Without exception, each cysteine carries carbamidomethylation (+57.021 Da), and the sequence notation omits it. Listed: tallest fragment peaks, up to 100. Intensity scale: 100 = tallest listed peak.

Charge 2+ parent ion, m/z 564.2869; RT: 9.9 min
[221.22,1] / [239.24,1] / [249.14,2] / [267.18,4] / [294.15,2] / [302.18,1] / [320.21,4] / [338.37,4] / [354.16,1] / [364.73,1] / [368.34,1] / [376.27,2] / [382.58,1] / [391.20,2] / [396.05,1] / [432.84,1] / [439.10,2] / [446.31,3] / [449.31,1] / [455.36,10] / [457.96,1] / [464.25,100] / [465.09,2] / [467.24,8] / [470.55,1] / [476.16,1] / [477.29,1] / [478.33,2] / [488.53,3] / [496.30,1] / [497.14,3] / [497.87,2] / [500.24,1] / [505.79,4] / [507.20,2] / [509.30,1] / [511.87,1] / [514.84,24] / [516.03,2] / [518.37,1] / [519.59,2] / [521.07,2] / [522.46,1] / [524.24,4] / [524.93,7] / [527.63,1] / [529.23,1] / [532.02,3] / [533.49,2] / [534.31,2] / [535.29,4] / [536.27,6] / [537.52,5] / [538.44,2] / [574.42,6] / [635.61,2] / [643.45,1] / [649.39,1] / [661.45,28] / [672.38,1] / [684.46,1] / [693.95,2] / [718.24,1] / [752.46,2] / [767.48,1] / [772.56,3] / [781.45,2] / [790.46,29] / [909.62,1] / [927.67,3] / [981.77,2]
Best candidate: VTHESPTTGAK - almost certain, 99%
Mods: none
Molecular formula: C47H78N14O18
Calculated monoisotopic mass: 1126.5619 Da
Intensity explained: 68%
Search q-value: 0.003
Measured neutral mass: 1126.559 Da
Order not shown by the fragments: P6-T7, T8-K11
Annotation: 464.25 y9 2+, 790.46 y8, 661.45 y7, 514.84 y10 2+, 455.36 y9-H2O 2+, 467.24 b4, 536.27 b5-H2O, 574.42 y6, 338.37 b3, 320.21 b3-H2O, 505.79 y10-H2O 2+, 927.67 y9, 772.56 y8-H2O, 376.27 y4

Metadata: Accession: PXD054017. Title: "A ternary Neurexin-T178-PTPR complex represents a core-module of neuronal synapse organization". The study covers Mus musculus and Rattus norvegicus. Experimental condition: material: brain membrane fraction; treatment: affinity purification with anti-CAC1A; method: Orbitrap Elite, CID top10. The peptides result from digestion with trypsin. Fragmentation used: CID. Low-resolution MS/MS; allow 0.5 m/z on fragment masses.